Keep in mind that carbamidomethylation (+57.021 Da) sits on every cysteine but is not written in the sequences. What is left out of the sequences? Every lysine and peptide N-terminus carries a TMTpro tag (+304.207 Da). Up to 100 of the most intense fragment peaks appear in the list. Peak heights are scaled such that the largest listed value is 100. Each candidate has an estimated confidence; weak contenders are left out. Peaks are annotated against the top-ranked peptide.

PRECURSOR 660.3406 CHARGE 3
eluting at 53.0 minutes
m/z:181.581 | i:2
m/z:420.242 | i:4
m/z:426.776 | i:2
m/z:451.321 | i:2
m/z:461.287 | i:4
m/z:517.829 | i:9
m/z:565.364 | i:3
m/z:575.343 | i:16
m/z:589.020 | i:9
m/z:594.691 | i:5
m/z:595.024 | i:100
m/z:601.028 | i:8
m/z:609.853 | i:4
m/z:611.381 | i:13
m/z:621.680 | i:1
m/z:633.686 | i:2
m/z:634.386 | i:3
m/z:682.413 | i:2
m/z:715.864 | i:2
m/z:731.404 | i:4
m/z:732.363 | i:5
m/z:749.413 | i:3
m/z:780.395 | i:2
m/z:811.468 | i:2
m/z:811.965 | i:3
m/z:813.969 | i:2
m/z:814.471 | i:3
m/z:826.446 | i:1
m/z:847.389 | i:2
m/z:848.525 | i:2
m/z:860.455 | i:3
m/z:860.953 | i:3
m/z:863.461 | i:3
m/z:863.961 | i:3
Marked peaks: 420.242 = b1 | 426.776 = b2++ | 451.321 = y1 | 461.287 = b3-H3PO4++ | 517.829 = b4-H3PO4++ | 565.364 = y2 | 575.343 = b5-H3PO4++ | 634.386 = y3-H3PO4 | 715.864 = b7-H3PO4++ | 731.404 = y7-H3PO4++ | 732.363 = y3 | 749.413 = y4-H3PO4 | 780.395 = y7++ | 847.389 = y4
Peptide matches:
1) DKS(+79.97)IDS(+79.97)NK [confident, 99%]
PTMs: phosphorylation on S3 and phosphorylation on S6
Chemical formula: C60[13C]21H140N14[15N]6O31P2
Monoisotopic mass: 1977.9995 Da
Precursor error: +0.2 ppm
Matched intensity: 27%
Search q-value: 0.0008
Source protein: Novel putative transporter 1, putative (PF3D7_0104800, Q8I291)
Location: 352-359
Organism: Plasmodium falciparum
Measured neutral mass: 1978.000 Da

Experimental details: Organism(s): Plasmodium falciparum 3D7. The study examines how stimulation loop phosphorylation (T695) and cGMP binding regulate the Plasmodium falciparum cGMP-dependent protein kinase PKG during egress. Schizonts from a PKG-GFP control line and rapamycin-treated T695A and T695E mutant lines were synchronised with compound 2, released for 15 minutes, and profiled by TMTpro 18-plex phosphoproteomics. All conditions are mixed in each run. Proteolytic enzyme: trypsin. The mass spectrometer used was Orbitrap Eclipse, with CID as the fragmentation method.